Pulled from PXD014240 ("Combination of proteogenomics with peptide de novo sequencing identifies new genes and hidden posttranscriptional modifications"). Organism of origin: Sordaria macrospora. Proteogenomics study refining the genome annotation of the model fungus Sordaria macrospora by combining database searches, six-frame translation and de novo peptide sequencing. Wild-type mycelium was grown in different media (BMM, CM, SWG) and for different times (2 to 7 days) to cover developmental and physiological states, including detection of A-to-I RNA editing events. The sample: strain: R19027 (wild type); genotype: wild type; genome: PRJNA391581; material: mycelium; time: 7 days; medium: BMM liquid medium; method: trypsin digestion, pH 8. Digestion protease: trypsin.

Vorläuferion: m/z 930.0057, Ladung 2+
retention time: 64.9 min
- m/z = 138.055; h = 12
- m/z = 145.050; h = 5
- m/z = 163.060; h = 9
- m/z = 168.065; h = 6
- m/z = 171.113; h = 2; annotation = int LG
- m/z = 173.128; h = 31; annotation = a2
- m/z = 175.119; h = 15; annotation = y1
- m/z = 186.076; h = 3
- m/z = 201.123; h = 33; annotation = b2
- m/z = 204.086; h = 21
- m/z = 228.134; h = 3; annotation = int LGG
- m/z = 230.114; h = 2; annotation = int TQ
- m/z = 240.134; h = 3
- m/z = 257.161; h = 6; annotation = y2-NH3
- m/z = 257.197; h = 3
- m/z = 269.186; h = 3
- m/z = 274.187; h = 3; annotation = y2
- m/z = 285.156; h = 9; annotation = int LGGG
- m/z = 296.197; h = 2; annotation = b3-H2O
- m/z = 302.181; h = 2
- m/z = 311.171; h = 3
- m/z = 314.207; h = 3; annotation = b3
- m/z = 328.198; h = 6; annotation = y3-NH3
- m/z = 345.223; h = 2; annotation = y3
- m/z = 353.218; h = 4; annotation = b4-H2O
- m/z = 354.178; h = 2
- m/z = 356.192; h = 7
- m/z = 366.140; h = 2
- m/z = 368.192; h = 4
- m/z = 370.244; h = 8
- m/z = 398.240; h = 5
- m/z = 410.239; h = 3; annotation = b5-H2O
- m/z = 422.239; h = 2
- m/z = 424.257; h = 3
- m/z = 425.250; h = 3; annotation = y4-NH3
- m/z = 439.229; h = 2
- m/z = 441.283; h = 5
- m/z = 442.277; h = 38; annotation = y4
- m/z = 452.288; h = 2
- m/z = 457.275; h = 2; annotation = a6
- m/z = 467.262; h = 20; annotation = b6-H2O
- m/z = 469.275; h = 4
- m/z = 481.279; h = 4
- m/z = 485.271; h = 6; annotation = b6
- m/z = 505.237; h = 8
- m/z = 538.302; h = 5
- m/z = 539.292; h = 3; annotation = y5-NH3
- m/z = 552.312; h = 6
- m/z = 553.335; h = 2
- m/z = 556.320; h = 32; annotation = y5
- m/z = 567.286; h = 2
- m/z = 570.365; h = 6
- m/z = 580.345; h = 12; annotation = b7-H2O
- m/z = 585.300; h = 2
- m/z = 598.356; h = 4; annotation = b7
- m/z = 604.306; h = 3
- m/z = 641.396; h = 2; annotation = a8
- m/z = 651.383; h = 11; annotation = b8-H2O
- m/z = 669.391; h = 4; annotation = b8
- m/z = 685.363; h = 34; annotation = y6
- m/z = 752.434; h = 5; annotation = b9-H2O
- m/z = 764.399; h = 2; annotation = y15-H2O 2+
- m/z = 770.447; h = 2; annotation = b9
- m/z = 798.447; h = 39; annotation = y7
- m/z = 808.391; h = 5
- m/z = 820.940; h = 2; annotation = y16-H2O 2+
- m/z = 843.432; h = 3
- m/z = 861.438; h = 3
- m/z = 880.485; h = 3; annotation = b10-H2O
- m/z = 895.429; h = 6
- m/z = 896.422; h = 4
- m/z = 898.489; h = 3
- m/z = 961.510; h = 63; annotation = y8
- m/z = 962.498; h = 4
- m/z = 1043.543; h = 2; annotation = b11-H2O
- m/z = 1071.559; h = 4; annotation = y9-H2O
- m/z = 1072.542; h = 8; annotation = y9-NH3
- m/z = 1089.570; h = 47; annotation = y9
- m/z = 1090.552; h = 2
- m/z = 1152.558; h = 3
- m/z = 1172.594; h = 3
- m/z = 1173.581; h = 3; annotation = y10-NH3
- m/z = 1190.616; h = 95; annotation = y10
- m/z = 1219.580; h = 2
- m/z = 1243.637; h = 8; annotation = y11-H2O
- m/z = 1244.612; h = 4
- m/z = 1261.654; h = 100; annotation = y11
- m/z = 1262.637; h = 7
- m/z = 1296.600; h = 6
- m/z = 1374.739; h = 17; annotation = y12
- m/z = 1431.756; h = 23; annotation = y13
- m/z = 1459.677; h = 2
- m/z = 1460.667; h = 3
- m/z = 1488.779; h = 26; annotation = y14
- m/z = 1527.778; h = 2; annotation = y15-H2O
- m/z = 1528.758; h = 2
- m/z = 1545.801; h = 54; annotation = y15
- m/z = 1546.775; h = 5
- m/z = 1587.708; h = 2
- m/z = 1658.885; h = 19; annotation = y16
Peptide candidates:
1. TVLGGGLATQYIENPAVR, probability 0.99
Mods: none | Precursor error: +1.1 ppm | Matched intensity: 78% | Bonds covered: 16 of 17 | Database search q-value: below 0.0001 | Protein: Interferon-related developmental regulator N-terminal domain-containing protein (SMACR_07832, A0A8S8ZRL4) | Organism: Sordaria macrospora